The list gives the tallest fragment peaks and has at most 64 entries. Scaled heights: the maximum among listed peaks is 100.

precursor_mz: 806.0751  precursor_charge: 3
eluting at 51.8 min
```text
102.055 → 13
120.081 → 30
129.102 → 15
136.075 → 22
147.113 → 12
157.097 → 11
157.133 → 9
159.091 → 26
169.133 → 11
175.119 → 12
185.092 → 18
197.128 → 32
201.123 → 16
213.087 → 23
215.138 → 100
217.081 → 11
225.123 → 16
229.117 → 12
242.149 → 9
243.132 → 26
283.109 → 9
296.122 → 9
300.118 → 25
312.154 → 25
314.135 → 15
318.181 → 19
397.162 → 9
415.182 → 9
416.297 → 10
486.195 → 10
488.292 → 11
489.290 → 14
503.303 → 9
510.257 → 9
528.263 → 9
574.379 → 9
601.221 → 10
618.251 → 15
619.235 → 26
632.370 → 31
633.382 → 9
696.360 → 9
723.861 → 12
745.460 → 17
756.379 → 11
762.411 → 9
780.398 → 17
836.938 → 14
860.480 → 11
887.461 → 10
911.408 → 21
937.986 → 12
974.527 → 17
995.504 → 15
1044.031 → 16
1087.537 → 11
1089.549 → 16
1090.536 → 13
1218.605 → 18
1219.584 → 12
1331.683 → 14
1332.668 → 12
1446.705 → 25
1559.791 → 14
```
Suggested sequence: EISPDTTLLDLQ(+0.98)N(+0.98)NDISELRK
Chance of being right: 90%
Mods: deamidation on Q12 and deamidation on N13 | Calculated monoisotopic mass: 2415.2017 Da | Precursor error: +0.7 ppm | Explained intensity: 62% | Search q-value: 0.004 | From protein: Biglycan (BGN, P21810) | Stretches of unproven order: E1-I2, S17-E18, L19-R20
Peak annotations:
102.055	a1
129.102	y1-H2O
147.113	y1
157.097	internal-SP-CO
185.092	internal-SP
201.123	internal-IS
213.087	internal-PD
215.138	a2
217.081	internal-DT
225.123	b2-H2O
229.117	internal-LD
243.132	b2
296.122	internal-PDT-H2O
300.118	internal-SPD
312.154	b3-H2O
314.135	internal-PDT
415.182	internal-PDTT
416.297	y3
528.263	internal-PDTTL
632.370	y5
723.861	y12^2
745.460	y6
780.398	y13^2
836.938	y14^2
860.480	y7
887.461	y15^2
937.986	y16^2
974.527	y8
995.504	y17^2
1044.031	y18^2
1087.537	y19^2
1089.549	y9
1218.605	y10
1331.683	y11
1446.705	y12
1559.791	y13

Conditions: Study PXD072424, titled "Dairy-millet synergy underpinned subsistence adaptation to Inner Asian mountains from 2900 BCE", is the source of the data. This sample is of Homo sapiens origin. Sample conditions: material: dental calculus; extract: EDTA demineralization, FASP tryptic digest. Proteolysis: trypsin. Spectra were acquired on Q Exactive HF.